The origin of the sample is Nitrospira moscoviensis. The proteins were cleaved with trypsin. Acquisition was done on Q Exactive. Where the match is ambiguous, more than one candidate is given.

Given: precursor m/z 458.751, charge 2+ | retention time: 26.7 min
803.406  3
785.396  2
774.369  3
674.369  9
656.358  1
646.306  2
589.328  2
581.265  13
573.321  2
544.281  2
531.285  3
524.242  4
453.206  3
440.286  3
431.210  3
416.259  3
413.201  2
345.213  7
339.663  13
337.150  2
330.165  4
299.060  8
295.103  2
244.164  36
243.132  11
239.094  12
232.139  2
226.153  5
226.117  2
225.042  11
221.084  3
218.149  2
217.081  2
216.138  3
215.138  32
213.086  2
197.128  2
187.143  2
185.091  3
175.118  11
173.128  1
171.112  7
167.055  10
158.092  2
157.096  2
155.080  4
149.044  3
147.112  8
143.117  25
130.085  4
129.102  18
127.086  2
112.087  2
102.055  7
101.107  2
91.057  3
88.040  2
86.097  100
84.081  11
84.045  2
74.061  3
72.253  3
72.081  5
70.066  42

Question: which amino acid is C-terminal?
Lysine, symbol K.

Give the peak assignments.
147.11 → y1+
244.16 → y2+
345.21 → y3+
573.32 → y5+
674.37 → y6+
803.41 → y7+
243.13 → b2+
129.10 → y1-H2O+
130.09 → y1-NH3+
226.15 → y2-H2O+
440.29 → y4-H2O+
656.36 → y6-H2O+
785.40 → y7-H2O+
215.14 → a2+
217.08 → int. TD
330.17 → int. TDL
431.21 → int. TDLT
70.07 → imm. P
74.06 → imm. T
84.05 → imm. E-H2O
84.08 → imm. K-NH3
86.10 → imm. L/I
88.04 → imm. D
101.11 → imm. K
102.06 → imm. E

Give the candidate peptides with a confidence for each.
LETDLTPK
Estimated confidence: 99%

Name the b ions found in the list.
b2.

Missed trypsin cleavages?
Zero missed sites.